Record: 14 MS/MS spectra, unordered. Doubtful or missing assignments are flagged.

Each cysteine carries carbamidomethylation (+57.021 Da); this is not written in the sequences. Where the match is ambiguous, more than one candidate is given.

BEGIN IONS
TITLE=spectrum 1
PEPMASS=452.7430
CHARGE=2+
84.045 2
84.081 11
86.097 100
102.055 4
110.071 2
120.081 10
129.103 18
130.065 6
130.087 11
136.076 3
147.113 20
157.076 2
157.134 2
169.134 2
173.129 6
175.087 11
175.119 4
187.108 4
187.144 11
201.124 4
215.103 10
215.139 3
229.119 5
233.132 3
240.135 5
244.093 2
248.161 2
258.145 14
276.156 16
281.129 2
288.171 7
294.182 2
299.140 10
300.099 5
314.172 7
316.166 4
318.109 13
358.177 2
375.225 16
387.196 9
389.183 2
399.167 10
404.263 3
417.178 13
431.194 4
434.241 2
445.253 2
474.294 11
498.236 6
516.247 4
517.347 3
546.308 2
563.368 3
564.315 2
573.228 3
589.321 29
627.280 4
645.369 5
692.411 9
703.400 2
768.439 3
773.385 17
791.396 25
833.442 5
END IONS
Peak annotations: nothing assigned
Match: unassigned

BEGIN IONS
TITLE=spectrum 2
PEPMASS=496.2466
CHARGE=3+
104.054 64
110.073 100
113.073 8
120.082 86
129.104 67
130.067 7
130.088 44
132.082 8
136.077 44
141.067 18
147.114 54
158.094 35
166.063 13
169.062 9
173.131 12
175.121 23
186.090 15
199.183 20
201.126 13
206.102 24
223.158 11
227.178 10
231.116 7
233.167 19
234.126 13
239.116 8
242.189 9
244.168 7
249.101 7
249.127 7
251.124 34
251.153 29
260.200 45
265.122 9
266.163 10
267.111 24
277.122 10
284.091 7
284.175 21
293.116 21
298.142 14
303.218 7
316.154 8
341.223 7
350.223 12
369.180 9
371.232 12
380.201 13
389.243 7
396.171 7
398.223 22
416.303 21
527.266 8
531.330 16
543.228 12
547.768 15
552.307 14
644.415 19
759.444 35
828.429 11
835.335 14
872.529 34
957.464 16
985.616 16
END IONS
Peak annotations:
129.104 y1-H2O
130.088 y1-NH3
136.077 imm. Y
147.114 y1
242.189 y2-H2O
260.200 y2
416.303 y3
531.330 y4
644.415 y5
Match: (ac)-VTN(deam)IY(ph)ELDRLK
ID confidence: 85%
Close rivals: (ac)-VT(ph)N(deam)IYELDRLK, 15%
Too few site-determining ions to place the modification firmly.
Monoisotopic mass: 1485.7116 Da

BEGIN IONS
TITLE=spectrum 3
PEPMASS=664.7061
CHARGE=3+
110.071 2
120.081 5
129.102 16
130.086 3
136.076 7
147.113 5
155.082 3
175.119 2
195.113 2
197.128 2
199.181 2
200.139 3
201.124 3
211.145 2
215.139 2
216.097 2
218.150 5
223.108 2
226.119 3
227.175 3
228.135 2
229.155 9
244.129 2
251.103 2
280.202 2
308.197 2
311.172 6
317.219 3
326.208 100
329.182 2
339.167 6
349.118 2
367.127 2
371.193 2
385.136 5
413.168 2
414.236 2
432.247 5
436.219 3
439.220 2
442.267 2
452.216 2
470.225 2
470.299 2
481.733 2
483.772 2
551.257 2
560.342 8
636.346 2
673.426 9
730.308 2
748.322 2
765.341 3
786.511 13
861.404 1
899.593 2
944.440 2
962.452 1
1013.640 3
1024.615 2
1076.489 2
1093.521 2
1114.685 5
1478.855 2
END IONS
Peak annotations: nothing assigned
Match: unassigned

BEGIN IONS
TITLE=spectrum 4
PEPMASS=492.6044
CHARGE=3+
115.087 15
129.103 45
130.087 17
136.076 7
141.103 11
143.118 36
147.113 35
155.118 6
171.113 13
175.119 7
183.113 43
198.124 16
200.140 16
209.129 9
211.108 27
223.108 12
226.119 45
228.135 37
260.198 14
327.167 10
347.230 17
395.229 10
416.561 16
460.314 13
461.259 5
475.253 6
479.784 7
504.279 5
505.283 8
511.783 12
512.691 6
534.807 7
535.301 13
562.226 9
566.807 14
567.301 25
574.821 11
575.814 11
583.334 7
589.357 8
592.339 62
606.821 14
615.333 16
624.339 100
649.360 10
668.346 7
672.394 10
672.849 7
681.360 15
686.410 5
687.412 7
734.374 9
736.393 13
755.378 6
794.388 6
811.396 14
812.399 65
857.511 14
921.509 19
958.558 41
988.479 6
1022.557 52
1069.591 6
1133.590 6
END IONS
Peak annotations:
129.103 y1-H2O
130.087 y1-NH3
147.113 y1
198.124 internal PQ-CO
200.140 a2
211.108 b2-NH3
226.119 internal PQ
228.135 b2
260.198 y2
327.167 internal PQT
347.230 y3
416.561 y11(3+)
460.314 y4
461.259 y8(2+)
479.784 y9-CH4SO(2+)
511.783 y9(2+)
566.807 y10-H2O(2+)
567.301 y10-NH3(2+)
575.814 y10(2+)
589.357 y5
592.339 y11-CH4SO(2+)
615.333 y11-H2O(2+)
624.339 y11(2+)
649.360 y12-CH4SO(2+)
672.394 y6-CH4SO
672.849 y12-NH3(2+)
681.360 y12(2+)
736.393 y6
857.511 y8-CH4SO
921.509 y8
958.558 y9-CH4SO
1022.557 y9
1133.590 y10-NH3
Match: INPQTGKM(ox)ELSLK at M+1
ID confidence: 99%
Close rivals: nothing close
Monoisotopic mass: 1473.7861 Da

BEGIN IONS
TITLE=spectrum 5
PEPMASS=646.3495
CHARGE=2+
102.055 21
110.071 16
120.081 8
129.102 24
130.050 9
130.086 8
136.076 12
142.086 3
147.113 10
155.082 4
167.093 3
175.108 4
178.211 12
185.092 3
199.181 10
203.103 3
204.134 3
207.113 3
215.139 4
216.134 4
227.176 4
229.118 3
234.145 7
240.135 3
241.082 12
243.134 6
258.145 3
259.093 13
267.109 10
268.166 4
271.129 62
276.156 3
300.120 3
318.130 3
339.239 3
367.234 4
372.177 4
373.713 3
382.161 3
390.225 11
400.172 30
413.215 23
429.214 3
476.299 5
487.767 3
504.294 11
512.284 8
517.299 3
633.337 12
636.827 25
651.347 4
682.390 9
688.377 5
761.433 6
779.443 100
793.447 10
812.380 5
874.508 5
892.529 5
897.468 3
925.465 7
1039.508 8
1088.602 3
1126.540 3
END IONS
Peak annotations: nothing assigned
Match: no confident match

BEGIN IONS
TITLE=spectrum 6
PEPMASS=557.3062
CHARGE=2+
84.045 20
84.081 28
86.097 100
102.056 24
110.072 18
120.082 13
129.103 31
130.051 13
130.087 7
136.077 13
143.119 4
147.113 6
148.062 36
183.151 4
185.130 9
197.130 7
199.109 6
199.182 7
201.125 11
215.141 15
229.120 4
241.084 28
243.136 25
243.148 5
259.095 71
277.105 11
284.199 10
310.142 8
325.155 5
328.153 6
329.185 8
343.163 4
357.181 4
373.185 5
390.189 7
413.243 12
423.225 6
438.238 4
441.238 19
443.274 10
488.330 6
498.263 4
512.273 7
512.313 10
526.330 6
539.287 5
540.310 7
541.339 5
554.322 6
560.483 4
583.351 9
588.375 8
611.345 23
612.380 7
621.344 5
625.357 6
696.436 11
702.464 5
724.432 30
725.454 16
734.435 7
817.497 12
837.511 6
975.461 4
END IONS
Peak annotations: nothing assigned
Match: unidentified

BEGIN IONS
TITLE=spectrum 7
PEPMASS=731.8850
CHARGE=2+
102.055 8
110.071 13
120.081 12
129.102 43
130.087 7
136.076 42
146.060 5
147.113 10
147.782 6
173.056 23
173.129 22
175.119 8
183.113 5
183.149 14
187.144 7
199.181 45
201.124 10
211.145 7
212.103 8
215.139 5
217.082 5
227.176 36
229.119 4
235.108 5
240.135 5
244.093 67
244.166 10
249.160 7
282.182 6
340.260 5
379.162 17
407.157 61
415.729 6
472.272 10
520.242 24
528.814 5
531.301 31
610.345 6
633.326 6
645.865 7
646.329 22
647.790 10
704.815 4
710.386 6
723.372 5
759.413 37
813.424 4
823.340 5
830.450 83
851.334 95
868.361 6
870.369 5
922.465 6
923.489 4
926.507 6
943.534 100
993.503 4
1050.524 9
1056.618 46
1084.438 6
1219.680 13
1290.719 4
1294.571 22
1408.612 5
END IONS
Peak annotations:
102.055 imm. E
136.076 imm. Y
175.119 y1
415.729 y7(2+)
472.272 y8(2+)
528.814 y9(2+)
531.301 y4
610.345 y10(2+)
645.865 y11(2+)
646.329 y5
759.413 y6
813.424 y7-NH3
830.450 y7
926.507 y8-NH3
943.534 y8
1056.618 y9
1219.680 y10
1290.719 y11
Match: (ac)-EAYILAIDKNNR at M+1
ID confidence: 90%
Close rivals: nothing close
Monoisotopic mass: 1460.7623 Da

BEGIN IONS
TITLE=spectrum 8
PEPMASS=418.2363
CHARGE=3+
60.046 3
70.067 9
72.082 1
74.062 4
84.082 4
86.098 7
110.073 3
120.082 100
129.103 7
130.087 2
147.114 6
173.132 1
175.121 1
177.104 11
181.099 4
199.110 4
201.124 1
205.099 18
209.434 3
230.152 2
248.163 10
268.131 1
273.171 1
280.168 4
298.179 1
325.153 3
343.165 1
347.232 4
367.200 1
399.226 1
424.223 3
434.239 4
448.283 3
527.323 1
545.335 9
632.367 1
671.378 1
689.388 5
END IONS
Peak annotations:
60.046 imm. S
70.067 imm. P
72.082 imm. V
74.062 y1(2+)
84.082 imm. K-NH3
120.082 imm. F
129.103 y1-H2O
130.087 y1-NH3
147.114 y1
173.132 internal TV-CO
177.104 internal FG-CO
199.110 b3-NH3(2+)
201.124 internal TV
205.099 internal FG
230.152 y2-H2O
248.163 y2
268.131 b2-H2O
273.171 y5(2+)
280.168 internal PTV-H2O
298.179 internal PTV
343.165 internal GSPT
347.232 y3
399.226 internal PTVT
448.283 y4
527.323 y5-H2O
545.335 y5
632.367 y6
671.378 y7-H2O
689.388 y7
Match: (ac)-DKKFGSPTVTK at M+3
ID confidence: 99%
Close rivals: nothing close
Monoisotopic mass: 1248.6714 Da

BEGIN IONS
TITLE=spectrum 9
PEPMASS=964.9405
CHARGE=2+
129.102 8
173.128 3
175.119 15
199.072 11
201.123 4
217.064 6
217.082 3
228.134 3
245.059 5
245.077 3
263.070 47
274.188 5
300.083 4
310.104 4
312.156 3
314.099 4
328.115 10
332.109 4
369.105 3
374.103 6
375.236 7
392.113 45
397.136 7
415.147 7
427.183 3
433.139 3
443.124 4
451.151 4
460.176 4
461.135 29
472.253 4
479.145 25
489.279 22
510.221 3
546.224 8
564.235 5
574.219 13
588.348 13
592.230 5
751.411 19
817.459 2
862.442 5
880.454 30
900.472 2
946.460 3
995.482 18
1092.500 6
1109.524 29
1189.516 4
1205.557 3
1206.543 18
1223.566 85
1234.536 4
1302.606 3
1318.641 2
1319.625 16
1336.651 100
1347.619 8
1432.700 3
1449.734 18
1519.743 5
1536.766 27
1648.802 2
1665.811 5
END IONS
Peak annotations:
173.128 internal SI-CO
175.119 y1
199.072 b2-CH4SO
201.123 internal SI
217.082 internal ES
228.134 internal LN
245.059 b2-H2O
245.077 internal DE
263.070 b2
274.188 y2
314.099 internal DES-H2O
328.115 b3-CH4SO
332.109 internal DES
374.103 b3-H2O
375.236 y3
392.113 b3
415.147 b4-CH4SO
451.151 a4
461.135 b4-H2O
472.253 y4-NH3
479.145 b4
489.279 y4
564.235 a5
574.219 b5-H2O
588.348 y5
592.230 b5
751.411 y6
862.442 y7-H2O
880.454 y7
995.482 y8
1092.500 y9-NH3
1109.524 y9
1205.557 y10-H2O
1206.543 y10-NH3
1223.566 y10
1318.641 y11-H2O
1319.625 y11-NH3
1336.651 y11
1432.700 y12-NH3
1449.734 y12
1519.743 y13-NH3
1536.766 y13
1665.811 y14
Match: M(ox)DESILNNDEYVNTVR at M+1
ID confidence: 99%
Close rivals: nothing close
Monoisotopic mass: 1926.8629 Da

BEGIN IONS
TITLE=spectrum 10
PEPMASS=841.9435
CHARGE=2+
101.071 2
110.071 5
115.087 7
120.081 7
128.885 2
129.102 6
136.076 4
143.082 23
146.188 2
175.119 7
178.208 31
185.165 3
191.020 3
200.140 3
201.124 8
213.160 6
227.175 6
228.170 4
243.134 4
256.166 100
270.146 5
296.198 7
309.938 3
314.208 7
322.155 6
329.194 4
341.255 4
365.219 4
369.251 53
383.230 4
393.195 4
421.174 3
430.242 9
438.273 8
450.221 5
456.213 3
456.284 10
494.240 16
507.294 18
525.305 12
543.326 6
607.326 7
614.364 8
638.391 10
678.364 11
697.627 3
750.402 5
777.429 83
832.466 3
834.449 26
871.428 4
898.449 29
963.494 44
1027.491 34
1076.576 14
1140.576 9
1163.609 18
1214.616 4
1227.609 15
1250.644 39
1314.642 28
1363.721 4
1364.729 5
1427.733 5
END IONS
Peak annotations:
136.076 imm. Y
175.119 y1
227.175 a2
296.198 internal LLS-H2O
314.208 internal LLS
322.155 y2
329.194 y3-CH4SO
393.195 y3
421.174 internal EGYA
430.242 y4-CH4SO
494.240 y4
543.326 y5-CH4SO
607.326 y5
614.364 y6-CH4SO
678.364 y6
777.429 y7-CH4SO
834.449 y8-CH4SO
898.449 y8
963.494 y9-CH4SO
1027.491 y9
1076.576 y10-CH4SO
1140.576 y10
1163.609 y11-CH4SO
1227.609 y11
1250.644 y12-CH4SO
1314.642 y12
1363.721 y13-CH4SO
1364.729 y13-CH4SO iso1
1427.733 y13
Match: (ac)-VLLSSIEGYAITAM(ox)R at M+1
ID confidence: 99%
Close rivals: nothing close
Monoisotopic mass: 1680.8757 Da

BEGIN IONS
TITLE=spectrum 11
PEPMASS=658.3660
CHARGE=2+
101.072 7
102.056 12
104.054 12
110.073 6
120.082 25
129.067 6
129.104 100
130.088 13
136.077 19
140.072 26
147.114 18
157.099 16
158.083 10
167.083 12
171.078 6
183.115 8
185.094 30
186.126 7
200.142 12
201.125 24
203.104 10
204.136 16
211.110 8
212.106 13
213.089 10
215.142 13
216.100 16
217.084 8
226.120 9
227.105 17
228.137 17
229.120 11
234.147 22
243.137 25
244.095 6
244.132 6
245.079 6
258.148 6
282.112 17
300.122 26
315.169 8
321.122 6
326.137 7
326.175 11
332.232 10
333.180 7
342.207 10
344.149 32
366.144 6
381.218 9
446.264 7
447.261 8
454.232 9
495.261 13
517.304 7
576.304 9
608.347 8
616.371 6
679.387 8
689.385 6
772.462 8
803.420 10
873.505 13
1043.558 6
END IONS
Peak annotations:
102.056 a1
129.104 y1-H2O
130.088 y1-NH3
147.114 y1
201.125 a2
211.110 b2-H2O
229.120 b2
326.137 b3-H2O
344.149 b3
Match: EVN(deam)VLANW(ox)LIK
ID confidence: 98%
Close rivals: nothing close
Monoisotopic mass: 1314.7184 Da

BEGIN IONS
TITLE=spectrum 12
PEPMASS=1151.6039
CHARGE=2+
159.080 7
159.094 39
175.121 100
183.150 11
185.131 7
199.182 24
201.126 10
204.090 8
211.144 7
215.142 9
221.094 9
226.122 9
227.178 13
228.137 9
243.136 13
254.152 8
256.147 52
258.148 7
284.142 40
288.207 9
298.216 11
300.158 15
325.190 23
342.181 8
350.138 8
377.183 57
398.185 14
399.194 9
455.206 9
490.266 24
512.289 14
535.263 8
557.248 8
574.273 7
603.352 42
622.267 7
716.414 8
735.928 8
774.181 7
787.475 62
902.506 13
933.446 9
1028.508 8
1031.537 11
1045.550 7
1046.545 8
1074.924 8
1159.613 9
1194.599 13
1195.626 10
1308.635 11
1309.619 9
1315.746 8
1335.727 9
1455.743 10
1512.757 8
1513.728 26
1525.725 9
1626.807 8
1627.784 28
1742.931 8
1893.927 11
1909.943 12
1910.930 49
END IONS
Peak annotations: nothing assigned
Match: none found

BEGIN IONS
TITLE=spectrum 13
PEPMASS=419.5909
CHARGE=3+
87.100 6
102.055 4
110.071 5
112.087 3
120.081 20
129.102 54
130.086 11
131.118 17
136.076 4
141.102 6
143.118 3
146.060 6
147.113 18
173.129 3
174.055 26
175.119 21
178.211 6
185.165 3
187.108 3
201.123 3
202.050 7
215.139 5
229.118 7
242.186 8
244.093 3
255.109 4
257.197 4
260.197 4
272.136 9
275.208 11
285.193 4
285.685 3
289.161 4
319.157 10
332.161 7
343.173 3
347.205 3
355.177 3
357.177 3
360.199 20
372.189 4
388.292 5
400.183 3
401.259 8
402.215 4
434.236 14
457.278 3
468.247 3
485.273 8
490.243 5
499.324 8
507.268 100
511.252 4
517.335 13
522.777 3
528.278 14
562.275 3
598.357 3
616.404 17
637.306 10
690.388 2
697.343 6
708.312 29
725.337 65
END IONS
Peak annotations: nothing assigned
Match: not identified

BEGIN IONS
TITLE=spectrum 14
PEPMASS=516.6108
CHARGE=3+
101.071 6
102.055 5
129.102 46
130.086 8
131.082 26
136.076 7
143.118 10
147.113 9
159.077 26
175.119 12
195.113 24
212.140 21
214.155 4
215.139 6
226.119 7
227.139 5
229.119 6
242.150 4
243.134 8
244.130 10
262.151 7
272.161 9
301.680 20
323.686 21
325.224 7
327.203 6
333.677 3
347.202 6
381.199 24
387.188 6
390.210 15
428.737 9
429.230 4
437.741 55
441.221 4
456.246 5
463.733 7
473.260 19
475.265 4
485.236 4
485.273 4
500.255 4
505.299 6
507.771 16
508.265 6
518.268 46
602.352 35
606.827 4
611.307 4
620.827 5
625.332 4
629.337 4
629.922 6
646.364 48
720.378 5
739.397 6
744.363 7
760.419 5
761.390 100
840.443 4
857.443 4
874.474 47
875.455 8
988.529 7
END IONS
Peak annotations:
129.102 y1-H2O
130.086 y1-NH3
136.076 imm. Y
147.113 y1
227.139 b2
244.130 y2-H2O
381.199 b6(2+)
428.737 b7-H2O(2+)
429.230 y4-NH3
437.741 b7(2+)
744.363 b6-NH3
761.390 b6
857.443 b7-NH3
874.474 b7
988.529 b8
Match: (ac)-IATNYRINNALN(deam)K
ID confidence: 65%
Close rivals: (ac)-IATNYRINN(deam)ALNK, 20%
Too few site-determining ions to place the modification firmly.

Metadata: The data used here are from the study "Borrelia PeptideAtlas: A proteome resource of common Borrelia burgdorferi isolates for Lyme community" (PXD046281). The sample was obtained from Borreliella burgdorferi.